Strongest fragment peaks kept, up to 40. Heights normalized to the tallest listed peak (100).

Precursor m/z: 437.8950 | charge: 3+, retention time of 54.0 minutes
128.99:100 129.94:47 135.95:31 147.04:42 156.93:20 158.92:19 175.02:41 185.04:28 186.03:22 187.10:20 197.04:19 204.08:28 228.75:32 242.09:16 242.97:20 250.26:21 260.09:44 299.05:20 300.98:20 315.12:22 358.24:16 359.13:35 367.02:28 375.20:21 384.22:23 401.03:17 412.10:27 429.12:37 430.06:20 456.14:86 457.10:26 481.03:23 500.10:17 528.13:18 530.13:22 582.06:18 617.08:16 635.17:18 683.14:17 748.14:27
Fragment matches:
128.99  y_1-H2O
135.95  imm(Y)
147.04  y_1
158.92  imm(W)
204.08  y_2
315.12  b_2 or b_5++
367.02  y_3
412.10  b_3-NH3
429.12  b_3
481.03  y_4
528.13  b_4
683.14  y_6
Sequences that fit:
- KWNVTTTNYGK, 99%
Mods: none | Chemical formula: C59H90N16O18 | Theoretical neutral mass: 1310.6619 Da | Share of listed intensity explained: 35% | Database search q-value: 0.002 | Protein: E3 ubiquitin-protein ligase RNF123 (RNF123, Q5XPI4) | Taxon: Homo sapiens | Observed mass: 1310.663 Da | Order not shown by the fragments: K1-N3

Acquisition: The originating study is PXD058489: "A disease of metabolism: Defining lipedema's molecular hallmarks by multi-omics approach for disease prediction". The sample comes from Homo sapiens. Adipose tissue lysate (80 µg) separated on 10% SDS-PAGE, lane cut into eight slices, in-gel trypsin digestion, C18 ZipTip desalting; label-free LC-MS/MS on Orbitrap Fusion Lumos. The sample: run type: fraction series; material: subcutaneous adipose tissue; fraction: gel slice 1. The proteins were cleaved with trypsin. Mass spectrometer used: Orbitrap Fusion Lumos. Fragment masses are of low resolution, good to about 0.5 m/z.